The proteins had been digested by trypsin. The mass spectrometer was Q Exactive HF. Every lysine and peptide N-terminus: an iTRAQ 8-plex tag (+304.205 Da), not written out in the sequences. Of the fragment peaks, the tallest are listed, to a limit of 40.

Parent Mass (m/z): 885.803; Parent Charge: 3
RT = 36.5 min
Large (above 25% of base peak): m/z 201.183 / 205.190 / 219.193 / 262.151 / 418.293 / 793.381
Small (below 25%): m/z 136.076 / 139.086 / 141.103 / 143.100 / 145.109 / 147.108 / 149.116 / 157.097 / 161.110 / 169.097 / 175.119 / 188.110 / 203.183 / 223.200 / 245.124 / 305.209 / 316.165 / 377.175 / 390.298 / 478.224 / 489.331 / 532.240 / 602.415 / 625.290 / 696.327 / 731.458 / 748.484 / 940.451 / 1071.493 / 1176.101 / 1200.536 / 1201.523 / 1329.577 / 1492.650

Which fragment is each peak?
175.119 y1 +R | 262.151 y2 +S | 377.175 y3 +D | 478.224 y4 +T | 625.290 y5 +F | 696.327 y6 +A | 793.381 y7 +P | 940.451 y8 +F | 1071.493 y9 +M | 1200.536 y10 +E | 1329.577 y11 +E | 1492.650 y12 +Y | 418.293 b1 +L | 489.331 b2 +A | 602.415 b3 +I | 731.458 b4 +E | 245.124 y2-NH3 | 390.298 a1 | 141.103 internal-PA-CO | 169.097 internal-PA | 316.165 internal-FPA | 532.240 internal-PAFTD | 136.076 imm. Y | 305.209 whole tag

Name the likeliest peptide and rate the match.
LAIEKYEEMFPAFTDSR
Match confidence: 0.99

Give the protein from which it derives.
N-ethylmaleimide-sensitive factor attachment protein, beta b (A0A3Q1ES28), residues 203 to 219; it is shared, with other genes numbering 2.

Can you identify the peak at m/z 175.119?
The identity of the m/z 175.119 peak is y1: the last residue (R), charge 1+.

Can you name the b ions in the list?
b1, b2, b3 and b4.

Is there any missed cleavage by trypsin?
1 altogether: after K5.